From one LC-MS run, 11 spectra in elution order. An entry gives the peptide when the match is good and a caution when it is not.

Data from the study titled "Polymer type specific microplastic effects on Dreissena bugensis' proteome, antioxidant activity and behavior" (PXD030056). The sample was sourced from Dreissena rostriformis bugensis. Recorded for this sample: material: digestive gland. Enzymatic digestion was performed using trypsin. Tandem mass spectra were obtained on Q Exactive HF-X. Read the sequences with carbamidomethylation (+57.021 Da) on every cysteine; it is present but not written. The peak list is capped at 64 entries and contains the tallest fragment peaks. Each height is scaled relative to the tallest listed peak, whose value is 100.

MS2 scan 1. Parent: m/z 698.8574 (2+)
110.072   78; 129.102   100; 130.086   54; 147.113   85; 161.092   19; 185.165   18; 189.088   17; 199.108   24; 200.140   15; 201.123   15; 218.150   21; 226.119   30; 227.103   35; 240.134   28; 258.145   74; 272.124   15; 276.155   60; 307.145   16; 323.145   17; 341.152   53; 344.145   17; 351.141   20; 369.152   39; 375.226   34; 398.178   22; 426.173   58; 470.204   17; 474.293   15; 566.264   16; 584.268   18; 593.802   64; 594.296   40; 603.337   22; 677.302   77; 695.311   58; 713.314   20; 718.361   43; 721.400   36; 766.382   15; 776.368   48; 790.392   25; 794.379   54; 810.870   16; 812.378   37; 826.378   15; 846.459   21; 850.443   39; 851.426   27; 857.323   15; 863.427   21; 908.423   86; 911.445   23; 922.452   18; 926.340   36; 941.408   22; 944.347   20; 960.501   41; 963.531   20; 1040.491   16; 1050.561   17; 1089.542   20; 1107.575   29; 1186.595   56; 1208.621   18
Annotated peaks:
ion	m/z
y1+	147.11
y6+	721.40
y7+	850.44
y8+	963.53
y9+	1050.56
y10+	1107.58
y11+	1208.62
b2+	189.09
y1-H2O+	129.10
y1-NH3+	130.09
b3-H2O+	272.12
a2+	161.09
Plausible peptides:
1. STTGSLEGQNFKK (confidence 99%)
Elemental formula: C59H97N17O22
Calculated monoisotopic mass: 1395.6994 Da
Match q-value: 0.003
Stretches of unproven order: S1-T2, G8-K12

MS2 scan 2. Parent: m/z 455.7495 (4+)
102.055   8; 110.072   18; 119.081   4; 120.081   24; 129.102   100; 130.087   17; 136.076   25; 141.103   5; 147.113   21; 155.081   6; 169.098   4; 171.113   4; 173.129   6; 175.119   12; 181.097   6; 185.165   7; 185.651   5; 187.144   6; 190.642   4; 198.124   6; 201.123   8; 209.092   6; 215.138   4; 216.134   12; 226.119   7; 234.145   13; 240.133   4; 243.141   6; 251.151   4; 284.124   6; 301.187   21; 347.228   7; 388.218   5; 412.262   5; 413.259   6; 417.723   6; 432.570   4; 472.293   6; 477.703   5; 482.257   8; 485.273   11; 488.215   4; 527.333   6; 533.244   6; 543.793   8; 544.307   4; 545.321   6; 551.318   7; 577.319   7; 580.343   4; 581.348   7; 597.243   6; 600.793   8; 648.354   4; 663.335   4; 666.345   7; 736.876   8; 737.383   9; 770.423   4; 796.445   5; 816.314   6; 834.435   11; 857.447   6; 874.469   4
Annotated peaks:
ion	m/z
y1+	147.11
y2+	234.15
y3+	347.23
y5+	551.32
y6+	666.35
y7+	737.38
y8+	834.44
y8++	417.72
b4+	527.33
b7+	857.45
b10++	577.32
b13++	736.88
y1-H2O+	129.10
y1-NH3+	130.09
y2-H2O+	216.13
b3-H2O++	190.64
int(PAD)	284.12
int(KIEN)	485.27
int(PADGF)	488.22
immonium E	102.06
immonium F	120.08
Plausible peptides:
1. RKIENESKPADGFLSK selected as M+1 (confidence 99%)
Elemental formula: C79H131N23O26
Calculated monoisotopic mass: 1817.9636 Da
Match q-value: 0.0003
Stretches of unproven order: R1-E4, N5-S7, G12-F13

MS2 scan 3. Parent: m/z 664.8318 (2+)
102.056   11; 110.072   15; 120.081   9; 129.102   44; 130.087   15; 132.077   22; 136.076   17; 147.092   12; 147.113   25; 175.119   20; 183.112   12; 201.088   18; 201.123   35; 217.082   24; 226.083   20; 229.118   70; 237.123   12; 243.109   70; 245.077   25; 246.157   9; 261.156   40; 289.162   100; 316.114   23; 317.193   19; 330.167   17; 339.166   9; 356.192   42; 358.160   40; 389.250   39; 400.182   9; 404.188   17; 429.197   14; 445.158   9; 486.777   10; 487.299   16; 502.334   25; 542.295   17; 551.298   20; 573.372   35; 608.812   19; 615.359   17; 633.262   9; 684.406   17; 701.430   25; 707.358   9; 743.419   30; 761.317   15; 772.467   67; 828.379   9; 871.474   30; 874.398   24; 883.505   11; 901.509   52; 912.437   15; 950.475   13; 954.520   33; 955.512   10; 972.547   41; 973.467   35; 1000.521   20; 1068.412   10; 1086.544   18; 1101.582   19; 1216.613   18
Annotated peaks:
ion	m/z
y1+	175.12
y2+	289.16
y3+	404.19
y5+	633.26
y6+	761.32
y7+	874.40
y8+	973.47
y9+	1086.54
b2+	243.11
b3+	356.19
b2-NH3+	226.08
b3-NH3+	339.17
Plausible peptides:
1. NQIVIQNDN(+0.98)NR (confidence 95%)
Elemental formula: C53H89N19O21
Calculated monoisotopic mass: 1327.6480 Da
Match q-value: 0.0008
Stretches of unproven order: N1-Q2, N7-D8

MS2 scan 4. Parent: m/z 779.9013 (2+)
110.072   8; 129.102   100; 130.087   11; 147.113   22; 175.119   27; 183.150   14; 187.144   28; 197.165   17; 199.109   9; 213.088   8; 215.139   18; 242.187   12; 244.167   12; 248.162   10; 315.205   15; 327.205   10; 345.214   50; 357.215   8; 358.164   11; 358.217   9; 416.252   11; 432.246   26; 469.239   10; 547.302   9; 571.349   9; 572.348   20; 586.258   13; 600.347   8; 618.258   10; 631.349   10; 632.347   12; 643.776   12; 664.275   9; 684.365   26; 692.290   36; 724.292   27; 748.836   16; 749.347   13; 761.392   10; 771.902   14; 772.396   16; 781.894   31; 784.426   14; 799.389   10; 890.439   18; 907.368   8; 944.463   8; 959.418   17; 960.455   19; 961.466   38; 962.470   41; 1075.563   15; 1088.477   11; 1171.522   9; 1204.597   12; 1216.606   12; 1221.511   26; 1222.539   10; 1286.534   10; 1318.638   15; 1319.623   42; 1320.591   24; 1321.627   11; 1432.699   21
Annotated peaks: no assignments
Plausible peptides: unidentified

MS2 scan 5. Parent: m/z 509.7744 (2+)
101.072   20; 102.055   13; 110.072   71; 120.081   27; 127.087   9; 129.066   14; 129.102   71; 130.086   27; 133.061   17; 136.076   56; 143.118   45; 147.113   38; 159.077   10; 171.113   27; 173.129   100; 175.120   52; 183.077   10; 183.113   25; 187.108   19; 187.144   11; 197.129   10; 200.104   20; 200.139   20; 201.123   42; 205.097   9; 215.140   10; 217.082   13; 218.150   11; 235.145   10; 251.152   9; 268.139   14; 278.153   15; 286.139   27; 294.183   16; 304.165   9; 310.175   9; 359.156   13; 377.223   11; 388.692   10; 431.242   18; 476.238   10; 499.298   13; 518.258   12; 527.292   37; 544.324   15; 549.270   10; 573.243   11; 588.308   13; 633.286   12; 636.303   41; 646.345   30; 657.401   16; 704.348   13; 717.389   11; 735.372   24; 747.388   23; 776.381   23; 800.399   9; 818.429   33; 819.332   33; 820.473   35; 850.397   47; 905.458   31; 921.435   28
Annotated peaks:
ion	m/z
y1+	147.11
y2+	218.15
y4+	476.24
y6+	646.35
y7+	747.39
y8+	818.43
y9+	905.46
b2+	201.12
y1-H2O+	129.10
y1-NH3+	130.09
y2-H2O+	200.14
b2-H2O+	183.11
a2+	173.13
immonium E	102.06
Plausible peptides:
1. LSATGLEEAK (confidence 99%)
Elemental formula: C43H75N11O17
Calculated monoisotopic mass: 1017.5342 Da
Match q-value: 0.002
Stretches of unproven order: G5-L6

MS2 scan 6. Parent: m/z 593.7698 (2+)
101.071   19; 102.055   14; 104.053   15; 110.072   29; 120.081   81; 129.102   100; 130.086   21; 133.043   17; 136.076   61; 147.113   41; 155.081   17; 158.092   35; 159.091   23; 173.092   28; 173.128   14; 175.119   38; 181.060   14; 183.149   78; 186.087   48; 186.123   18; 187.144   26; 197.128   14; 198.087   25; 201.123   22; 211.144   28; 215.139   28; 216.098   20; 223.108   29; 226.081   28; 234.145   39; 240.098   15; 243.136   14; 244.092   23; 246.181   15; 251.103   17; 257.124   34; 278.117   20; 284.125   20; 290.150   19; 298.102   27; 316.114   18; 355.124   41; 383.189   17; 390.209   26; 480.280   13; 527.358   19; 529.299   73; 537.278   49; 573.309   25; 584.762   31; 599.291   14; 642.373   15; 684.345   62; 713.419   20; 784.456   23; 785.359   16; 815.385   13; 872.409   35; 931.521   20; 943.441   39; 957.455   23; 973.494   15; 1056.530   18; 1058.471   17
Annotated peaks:
ion	m/z
y1+	175.12
y3+	390.21
y4+	537.28
y5+	684.35
y6+	815.39
y7+	872.41
y8+	943.44
y9+	1058.47
b2+	244.09
y1-NH3+	158.09
b2-H2O+	226.08
b3-NH3+	298.10
b4-NH3+	355.12
a1+	101.07
a2+	216.10
p-H2O++	584.76
immonium M	104.05
immonium F	120.08
Plausible peptides:
1. QDAGMFFTNR (confidence 99%)
Elemental formula: C51H75N15O16S
Calculated monoisotopic mass: 1185.5237 Da
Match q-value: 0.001
Stretches of unproven order: T8-N9

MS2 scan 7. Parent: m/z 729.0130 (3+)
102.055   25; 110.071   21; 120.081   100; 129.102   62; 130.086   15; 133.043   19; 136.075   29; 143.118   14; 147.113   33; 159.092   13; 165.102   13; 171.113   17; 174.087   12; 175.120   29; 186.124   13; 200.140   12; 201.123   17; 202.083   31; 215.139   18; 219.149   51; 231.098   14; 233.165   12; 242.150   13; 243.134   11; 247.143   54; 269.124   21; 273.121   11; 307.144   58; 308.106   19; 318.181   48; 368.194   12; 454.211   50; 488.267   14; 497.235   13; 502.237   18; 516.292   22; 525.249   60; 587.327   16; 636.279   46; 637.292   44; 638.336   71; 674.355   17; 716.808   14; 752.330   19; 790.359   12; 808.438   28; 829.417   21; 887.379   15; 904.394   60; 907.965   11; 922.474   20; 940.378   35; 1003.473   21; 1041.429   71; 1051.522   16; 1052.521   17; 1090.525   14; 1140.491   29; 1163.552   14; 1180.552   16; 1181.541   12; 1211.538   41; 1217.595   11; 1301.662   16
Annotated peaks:
ion	m/z
y1+	147.11
y2+	307.14
y3+	454.21
y4+	525.25
y5+	638.34
y7+	808.44
y8+	922.47
y9+	1051.52
y10+	1180.55
b2+	200.14
b5+	636.28
b7+	790.36
b8+	904.39
b9+	1003.47
b9++	502.24
b13++	716.81
y1-H2O+	129.10
y1-NH3+	130.09
y10-NH3+	1163.55
b3-H2O++	165.10
b8-NH3+	887.38
int(GI-CO)	143.12
int(GI)	171.11
int(PGN)	269.12
int(FC)	308.11
int(PGNV)	368.19
int(PGNVE)	497.24
immonium E	102.06
immonium F	120.08
immonium C(cam)	133.04
y9+ isotope	1052.52
Plausible peptides:
1. KAFCEPGNVEENGILAFCK selected as M+2 (confidence 98%)
Elemental formula: C95H147N25O30S2
Calculated monoisotopic mass: 2182.0187 Da
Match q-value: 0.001
Stretches of unproven order: K1-A2, F3-E5, P6-G7

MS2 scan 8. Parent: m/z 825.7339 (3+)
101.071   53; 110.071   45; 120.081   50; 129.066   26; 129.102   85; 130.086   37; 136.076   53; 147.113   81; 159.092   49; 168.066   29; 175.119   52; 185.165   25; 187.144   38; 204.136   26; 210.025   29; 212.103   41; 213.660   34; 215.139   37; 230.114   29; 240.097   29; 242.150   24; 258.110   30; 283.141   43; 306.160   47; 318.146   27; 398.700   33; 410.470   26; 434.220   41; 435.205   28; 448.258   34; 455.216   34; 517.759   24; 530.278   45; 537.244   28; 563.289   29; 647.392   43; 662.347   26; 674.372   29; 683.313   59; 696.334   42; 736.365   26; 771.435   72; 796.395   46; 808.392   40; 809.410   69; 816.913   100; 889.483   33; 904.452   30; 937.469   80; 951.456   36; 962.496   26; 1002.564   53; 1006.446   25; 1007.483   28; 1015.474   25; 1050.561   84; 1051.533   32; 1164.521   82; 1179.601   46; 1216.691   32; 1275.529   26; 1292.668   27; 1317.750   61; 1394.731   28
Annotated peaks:
ion	m/z
y1+	147.11
y4+	448.26
y5+	563.29
y6+	662.35
y9+	1006.45
y11+	1164.52
b2+	212.10
b3+	283.14
b7+	683.31
b8+	796.40
y1-H2O+	129.10
y1-NH3+	130.09
b10-NH3+	951.46
b13-H2O+	1292.67
int(ATG)	230.11
immonium Q	101.07
Plausible peptides:
1. NPATGQNLATTLQGTNDDVDMAVK selected as M+1 (confidence 90%)
Elemental formula: C101H168N30O40S
Calculated monoisotopic mass: 2473.1755 Da
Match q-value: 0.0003
Stretches of unproven order: N1-P2, T4-N7, A9-Q13, G14-T15, N16-D18, M21-V23

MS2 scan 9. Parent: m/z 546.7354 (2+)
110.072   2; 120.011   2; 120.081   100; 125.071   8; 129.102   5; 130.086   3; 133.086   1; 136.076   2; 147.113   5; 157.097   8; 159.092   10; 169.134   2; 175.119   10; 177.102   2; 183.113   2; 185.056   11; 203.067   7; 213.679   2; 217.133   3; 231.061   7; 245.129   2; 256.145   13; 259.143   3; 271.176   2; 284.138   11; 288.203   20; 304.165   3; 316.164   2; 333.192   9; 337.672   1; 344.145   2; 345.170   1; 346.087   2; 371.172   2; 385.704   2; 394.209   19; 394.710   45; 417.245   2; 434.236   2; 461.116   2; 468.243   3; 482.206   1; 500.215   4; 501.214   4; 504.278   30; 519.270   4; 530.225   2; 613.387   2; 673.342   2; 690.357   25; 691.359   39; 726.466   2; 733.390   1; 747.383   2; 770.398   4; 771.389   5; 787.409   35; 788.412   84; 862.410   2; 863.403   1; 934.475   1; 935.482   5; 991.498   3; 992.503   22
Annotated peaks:
ion	m/z
y1+	147.11
y2+	333.19
y3+	519.27
y5+	747.38
y6+	862.41
b2+	231.06
b3+	346.09
b4+	461.12
y1-H2O+	129.10
y1-NH3+	130.09
y2-NH3+	316.16
a2+	203.07
immonium W	159.09
Plausible peptides:
1. DDDDIWWK (confidence 85%)
Elemental formula: C50H65N11O17
Calculated monoisotopic mass: 1091.4560 Da
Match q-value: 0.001
Stretches of unproven order: none

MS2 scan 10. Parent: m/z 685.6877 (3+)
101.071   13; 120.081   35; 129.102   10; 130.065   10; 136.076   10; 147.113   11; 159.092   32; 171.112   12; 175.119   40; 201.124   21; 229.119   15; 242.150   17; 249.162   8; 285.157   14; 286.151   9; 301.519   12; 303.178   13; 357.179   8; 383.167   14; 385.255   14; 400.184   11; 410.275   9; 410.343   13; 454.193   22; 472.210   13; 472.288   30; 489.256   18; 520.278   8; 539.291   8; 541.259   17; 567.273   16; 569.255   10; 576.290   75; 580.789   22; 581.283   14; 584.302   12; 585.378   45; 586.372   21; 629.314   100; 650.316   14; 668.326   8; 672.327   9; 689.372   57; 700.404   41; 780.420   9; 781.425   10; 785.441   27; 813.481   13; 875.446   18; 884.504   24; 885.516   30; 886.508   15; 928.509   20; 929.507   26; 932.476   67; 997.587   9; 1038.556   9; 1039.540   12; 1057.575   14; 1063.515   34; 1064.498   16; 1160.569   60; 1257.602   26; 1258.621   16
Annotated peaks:
ion	m/z
y1+	175.12
y2+	303.18
y3+	489.26
y4+	576.29
y5+	689.37
y6+	875.45
y7+	932.48
y8+	1063.52
y9+	1160.57
y9++	580.79
y10++	629.31
b2+	229.12
b4+	400.18
b6+	584.30
y2-NH3+	286.15
b6-NH3+	567.27
b8-H2O+	780.42
a2+	201.12
int(GL)	171.11
int(GLA)	242.15
int(NGL)	285.16
int(PPMGW)	569.26
immonium Q	101.07
immonium W	159.09
Plausible peptides:
1. LDNGLALTPPMGWLSWQR (confidence 99%)
Elemental formula: C94H143N25O25S
Calculated monoisotopic mass: 2054.0408 Da
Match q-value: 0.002
Stretches of unproven order: L1-D2, N3-G4, L5-A6, L7-T8

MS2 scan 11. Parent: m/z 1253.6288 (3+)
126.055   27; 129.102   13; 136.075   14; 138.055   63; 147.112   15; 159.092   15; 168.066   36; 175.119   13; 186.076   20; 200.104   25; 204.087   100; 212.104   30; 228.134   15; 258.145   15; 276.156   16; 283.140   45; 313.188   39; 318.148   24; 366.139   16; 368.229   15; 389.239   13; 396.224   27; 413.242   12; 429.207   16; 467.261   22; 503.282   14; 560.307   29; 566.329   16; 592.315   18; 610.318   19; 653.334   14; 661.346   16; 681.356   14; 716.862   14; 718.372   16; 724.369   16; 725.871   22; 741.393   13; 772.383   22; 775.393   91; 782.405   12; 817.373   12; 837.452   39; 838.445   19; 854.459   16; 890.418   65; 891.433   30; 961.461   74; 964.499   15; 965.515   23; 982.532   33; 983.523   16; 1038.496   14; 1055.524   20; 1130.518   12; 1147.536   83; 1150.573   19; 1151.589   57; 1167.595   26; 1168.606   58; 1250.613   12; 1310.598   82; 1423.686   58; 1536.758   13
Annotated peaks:
ion	m/z
y1+	147.11
y2+	276.16
y3+	389.24
y4+	503.28
y5+	560.31
y6+	661.35
y7+	718.37
y8+	775.39
y9+	890.42
y10+	961.46
y11+	1147.54
y12+	1310.60
y13+	1423.69
y14+	1536.76
b2+	200.10
b3+	313.19
b7+	741.39
b8+	854.46
b9+	982.53
b10+	1168.61
y1-H2O+	129.10
y2-H2O+	258.15
y11-NH3+	1130.52
b6-NH3+	610.32
b7-NH3+	724.37
b8-NH3+	837.45
b9-NH3+	965.52
b10-NH3+	1151.59
int(PN)	212.10
int(IN)	228.13
int(PNA)	283.14
int(PNAI)	396.22
int(INSN)	429.21
int(PNAIA)	467.26
int(PNAIAV)	566.33
immonium Y	136.08
immonium W	159.09
Plausible peptides:
1. QAIINSNLQWPNAIAVDTTGNIIYWADGGTGNIEK selected as M+1 (confidence 70%)
2. QAIINSNLQWPNAIAVDTTGN(+0.98)IIYWADGGTGNIEK (confidence 25%)
The 1 Da shift has two readings: isotope or deamidation.